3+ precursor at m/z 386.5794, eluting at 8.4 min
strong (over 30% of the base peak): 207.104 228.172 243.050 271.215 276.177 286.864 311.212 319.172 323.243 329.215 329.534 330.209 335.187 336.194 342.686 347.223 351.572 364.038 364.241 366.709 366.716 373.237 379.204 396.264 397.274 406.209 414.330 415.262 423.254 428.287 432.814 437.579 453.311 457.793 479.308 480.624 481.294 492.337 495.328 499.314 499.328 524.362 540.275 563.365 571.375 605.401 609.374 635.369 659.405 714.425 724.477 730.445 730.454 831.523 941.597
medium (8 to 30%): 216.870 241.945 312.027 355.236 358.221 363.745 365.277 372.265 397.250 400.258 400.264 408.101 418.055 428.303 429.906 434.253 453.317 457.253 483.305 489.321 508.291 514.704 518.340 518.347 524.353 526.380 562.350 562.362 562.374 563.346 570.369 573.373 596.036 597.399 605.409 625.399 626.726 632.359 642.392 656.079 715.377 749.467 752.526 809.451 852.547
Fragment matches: y(3)+ +KTS 335.19; y(4)+ +V 434.25; y(5)+ +K 562.35; y(6)+ +P 659.41; y(6)++ 330.21; y(7)+ +A 730.45; y(8)++ +V 415.26; y(9)++ +K 479.31; b(3)+ +SLK 329.22; b(4)+ +V 428.29; b(5)+ +A 499.33; b(7)+ +PK 724.48; y(6)-NH3+ 642.39; b(3)-H2O+ 311.21; b(10)-NH3++ 518.34; internal PKVK 453.32
Leading candidate: SLKVAPKVKTS
Match confidence: very high, 99%
Elemental formula: C52H96N14O15
Theoretical neutral mass: 1156.7180 Da
Error: -1.4 ppm
Share of listed intensity explained: 21%
Backbone bonds with an ion: 7 of 10
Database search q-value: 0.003
Taxon: Mus musculus
Neutral mass: 1156.716 Da
Stretches of unproven order: S1-L2, K9-S11

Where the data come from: The sample was prepared from Mus musculus. Which protease was used? None; the peptides were measured undigested. Data acquired on timsTOF HT.